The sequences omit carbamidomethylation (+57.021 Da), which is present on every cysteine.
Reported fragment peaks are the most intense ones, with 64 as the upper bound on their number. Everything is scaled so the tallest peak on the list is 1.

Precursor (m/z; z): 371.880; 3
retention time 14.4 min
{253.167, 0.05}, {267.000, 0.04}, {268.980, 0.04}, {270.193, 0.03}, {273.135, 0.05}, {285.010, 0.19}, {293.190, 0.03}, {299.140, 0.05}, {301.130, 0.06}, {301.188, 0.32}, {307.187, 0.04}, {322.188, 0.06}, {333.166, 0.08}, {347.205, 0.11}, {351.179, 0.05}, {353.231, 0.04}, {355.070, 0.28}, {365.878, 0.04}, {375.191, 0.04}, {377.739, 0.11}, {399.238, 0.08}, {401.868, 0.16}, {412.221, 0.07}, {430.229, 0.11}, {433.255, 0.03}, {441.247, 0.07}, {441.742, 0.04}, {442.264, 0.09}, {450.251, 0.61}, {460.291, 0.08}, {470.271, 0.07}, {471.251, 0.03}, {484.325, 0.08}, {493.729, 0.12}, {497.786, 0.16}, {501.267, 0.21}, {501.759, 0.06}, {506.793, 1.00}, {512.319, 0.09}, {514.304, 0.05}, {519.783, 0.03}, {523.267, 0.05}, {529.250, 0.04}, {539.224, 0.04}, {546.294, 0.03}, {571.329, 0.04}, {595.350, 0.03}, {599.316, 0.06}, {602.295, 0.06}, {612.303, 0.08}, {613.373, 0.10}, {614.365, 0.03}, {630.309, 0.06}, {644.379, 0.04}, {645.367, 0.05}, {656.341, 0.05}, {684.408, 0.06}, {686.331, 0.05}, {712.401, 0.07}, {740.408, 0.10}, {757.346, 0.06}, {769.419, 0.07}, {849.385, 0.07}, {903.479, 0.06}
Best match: TLRIEAEGPK
Match confidence: 0.99
Also possible: -
Molecular formula: C48H84N14O16 | Theoretical neutral mass: 1112.6190 Da | Share of listed intensity explained: 55% | Bonds covered: 6 of 9 | Measured neutral mass: 1112.618 Da | Residues whose order the peaks leave open: R3-I4, G8-K10
Peak identities:
y3 301.188
y4 430.229
y5 501.267
y6 630.309
y8++ 450.251
y9++ 506.793
b4 484.325
b5 613.373
b5++ 307.187
b6 684.408
y4-H2O 412.221
y6-H2O 612.303
y8-H2O++ 441.247
y8-NH3++ 441.742
y9-H2O++ 497.786
b3-H2O 353.231
b5-H2O 595.350
precursor-H2O+++ 365.878
internal LR 270.193
internal RIE 399.238
internal RIEA 470.271
internal LRIE 512.319

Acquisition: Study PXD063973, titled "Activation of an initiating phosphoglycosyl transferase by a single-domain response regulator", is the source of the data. The sample is from Myxococcus xanthus DK 1622. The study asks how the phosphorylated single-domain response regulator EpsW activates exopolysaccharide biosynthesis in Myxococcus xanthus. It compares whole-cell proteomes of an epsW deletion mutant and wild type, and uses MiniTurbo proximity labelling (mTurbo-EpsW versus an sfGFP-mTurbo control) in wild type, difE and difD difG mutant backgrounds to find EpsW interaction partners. Sample conditions: strain: DK1622 background; material: cells. Proteins were digested with trypsin. Instrument: Orbitrap Exploris 480; fragmentation: HCD.